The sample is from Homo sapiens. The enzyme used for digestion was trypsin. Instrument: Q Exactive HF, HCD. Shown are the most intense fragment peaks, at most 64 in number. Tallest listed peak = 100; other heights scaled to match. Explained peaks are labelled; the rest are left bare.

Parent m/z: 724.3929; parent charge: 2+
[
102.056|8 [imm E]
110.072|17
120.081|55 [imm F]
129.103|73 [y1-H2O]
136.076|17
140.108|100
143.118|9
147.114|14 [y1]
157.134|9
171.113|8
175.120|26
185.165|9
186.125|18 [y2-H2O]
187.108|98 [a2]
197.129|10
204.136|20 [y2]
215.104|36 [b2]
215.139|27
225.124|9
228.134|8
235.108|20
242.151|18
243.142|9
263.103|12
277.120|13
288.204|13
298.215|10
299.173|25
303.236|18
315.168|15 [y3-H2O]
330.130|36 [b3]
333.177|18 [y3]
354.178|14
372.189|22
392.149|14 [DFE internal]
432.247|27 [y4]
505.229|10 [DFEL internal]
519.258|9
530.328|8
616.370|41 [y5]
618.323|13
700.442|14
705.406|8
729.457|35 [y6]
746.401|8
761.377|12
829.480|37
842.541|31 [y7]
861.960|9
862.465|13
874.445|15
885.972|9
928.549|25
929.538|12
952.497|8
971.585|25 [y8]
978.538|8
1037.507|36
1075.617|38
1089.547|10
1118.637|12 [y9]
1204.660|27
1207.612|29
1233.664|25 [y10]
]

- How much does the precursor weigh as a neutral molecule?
  1446.771 Da = 2 × (m/z − 1.00728).

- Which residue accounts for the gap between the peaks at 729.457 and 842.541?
  Gap of 113.084 observed, consistent with residue mass 113.084 for leucine or isoleucine (L/I).

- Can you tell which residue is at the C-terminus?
  Lysine, K.

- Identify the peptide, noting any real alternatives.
  #1 DVDFELIK(prop)VEGK (fairly confident)

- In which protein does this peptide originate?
  T-complex protein 1 subunit epsilon (CCT5, P48643), residues 203 to 214.

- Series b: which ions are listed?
  b2 and b3.